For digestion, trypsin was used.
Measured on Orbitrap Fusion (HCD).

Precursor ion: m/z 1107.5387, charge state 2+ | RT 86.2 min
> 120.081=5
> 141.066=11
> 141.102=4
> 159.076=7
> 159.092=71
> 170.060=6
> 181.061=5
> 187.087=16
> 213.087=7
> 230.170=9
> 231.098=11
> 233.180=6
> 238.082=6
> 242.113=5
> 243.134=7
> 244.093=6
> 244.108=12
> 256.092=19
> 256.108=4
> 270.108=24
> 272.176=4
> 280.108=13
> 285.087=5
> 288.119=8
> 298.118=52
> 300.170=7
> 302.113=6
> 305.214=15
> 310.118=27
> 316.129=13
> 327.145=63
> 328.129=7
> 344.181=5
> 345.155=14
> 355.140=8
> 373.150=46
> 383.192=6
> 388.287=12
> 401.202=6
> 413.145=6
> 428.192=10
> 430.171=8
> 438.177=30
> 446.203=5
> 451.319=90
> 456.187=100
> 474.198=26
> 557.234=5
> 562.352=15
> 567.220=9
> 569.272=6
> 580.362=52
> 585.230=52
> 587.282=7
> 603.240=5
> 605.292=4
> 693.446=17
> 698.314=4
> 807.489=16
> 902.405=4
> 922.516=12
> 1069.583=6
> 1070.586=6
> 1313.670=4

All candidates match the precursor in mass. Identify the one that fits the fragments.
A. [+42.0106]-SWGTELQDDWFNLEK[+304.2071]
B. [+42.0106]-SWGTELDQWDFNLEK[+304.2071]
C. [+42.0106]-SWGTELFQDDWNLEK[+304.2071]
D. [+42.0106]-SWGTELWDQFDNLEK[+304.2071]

Candidate D: [+42.0106]-SWGTELWDQFDNLEK[+304.2071]. For the b and y ions, the match counts are 8 for A, 9 for B, 8 for C and 11 for D.

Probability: 99%
Interpreted peaks:
  120.081 immonium F
  141.066 internal-GT-18
  159.076 internal-GT
  159.092 immonium W
  213.087 internal-TE-18
  231.098 internal-TE
  243.134 internal-EL
  244.093 internal-DQ
  244.108 internal-WG
  270.108 internal-GTE-18
  272.176 internal-LW-28
  288.119 internal-GTE
  298.118 b(2)-18
  300.170 internal-LW
  302.113 internal-WD
  305.214 whole tag
  316.129 b(2)
  344.181 internal-TEL
  345.155 a(3)
  355.140 b(3)-18
  373.150 b(3)
  401.202 internal-GTEL
  430.171 internal-WDQ
  446.203 a(4)
  451.319 y(1)
  456.187 b(4)-18
  474.198 b(4)
  562.352 y(2)-18
  580.362 y(2)
  585.230 b(5)-18
  603.240 b(5)
  693.446 y(3)
  698.314 b(6)-18
  807.489 y(4)
  902.405 b(7)
  922.516 y(5)
  1069.583 y(6)
  1070.586 y(6)+i